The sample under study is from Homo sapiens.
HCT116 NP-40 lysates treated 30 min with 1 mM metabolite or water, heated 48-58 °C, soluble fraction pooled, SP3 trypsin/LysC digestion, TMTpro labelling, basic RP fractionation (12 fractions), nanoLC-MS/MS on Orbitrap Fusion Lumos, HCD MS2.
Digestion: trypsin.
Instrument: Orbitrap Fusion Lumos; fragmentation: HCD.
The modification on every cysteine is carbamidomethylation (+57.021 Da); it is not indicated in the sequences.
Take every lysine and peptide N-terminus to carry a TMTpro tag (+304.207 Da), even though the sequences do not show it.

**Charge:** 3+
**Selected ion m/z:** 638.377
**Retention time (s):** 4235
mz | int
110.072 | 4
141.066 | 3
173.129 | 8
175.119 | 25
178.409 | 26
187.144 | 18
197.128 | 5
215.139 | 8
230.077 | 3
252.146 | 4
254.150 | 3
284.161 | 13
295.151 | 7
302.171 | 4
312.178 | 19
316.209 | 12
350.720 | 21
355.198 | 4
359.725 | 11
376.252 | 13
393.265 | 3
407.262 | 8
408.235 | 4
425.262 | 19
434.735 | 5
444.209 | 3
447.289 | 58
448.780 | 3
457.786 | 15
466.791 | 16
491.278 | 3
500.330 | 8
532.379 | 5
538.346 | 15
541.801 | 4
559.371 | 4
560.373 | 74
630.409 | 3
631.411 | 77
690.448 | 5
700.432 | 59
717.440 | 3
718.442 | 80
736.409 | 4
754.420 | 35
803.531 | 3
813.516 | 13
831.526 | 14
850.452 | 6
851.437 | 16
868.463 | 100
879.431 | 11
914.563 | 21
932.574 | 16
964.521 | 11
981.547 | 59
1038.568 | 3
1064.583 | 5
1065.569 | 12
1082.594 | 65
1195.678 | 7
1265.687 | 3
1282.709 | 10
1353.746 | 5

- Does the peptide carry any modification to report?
  Modifications to report: none.

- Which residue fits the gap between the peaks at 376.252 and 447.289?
  A residue mass of 71.037, that of alanine (A), matches the observed gap of 71.037.

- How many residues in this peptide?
  It contains 15 residues.

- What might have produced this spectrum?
  AAIASLTLNDTLLHR 0.99

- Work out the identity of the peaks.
  110.072: imm. H, 175.119: y(1), 187.144: internal-LT-CO, 197.128: internal-LT-H2O, 215.139: internal-LT, 230.077: internal-ND, 284.161: internal-SLT-H2O, 295.151: y(2)-NH3, 302.171: internal-SLT, 312.178: y(2), 376.252: b(1), 408.235: y(3)-NH3, 425.262: y(3), 434.735: y(7)^2, 444.209: internal-TLND, 447.289: b(2), 491.278: y(8)^2, 532.379: a(3), 538.346: y(4), 541.801: y(9)^2, 560.373: b(3), 631.411: b(4), 690.448: a(5), 700.432: b(5)-H2O, 718.442: b(5), 736.409: y(6)-H2O, 754.420: y(6), 803.531: a(6), 813.516: b(6)-H2O, 831.526: b(6), 850.452: y(7)-H2O, 851.437: y(7)-NH3, 868.463: y(7), 914.563: b(7)-H2O, 932.574: b(7), 964.521: y(8)-NH3, 981.547: y(8), 1064.583: y(9)-H2O, 1065.569: y(9)-NH3, 1082.594: y(9), 1195.678: y(10), 1265.687: y(11)-NH3, 1282.709: y(11), 1353.746: y(12)

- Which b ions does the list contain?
  b1, b2, b3, b4, b5, b6 and b7.

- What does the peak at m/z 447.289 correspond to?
  For m/z 447.289, the assignment is b(2): the first 2 residues (AA), charge 1+.

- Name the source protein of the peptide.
  Calpain-1 catalytic subunit (CAPN1, P07384), residues 119 to 133.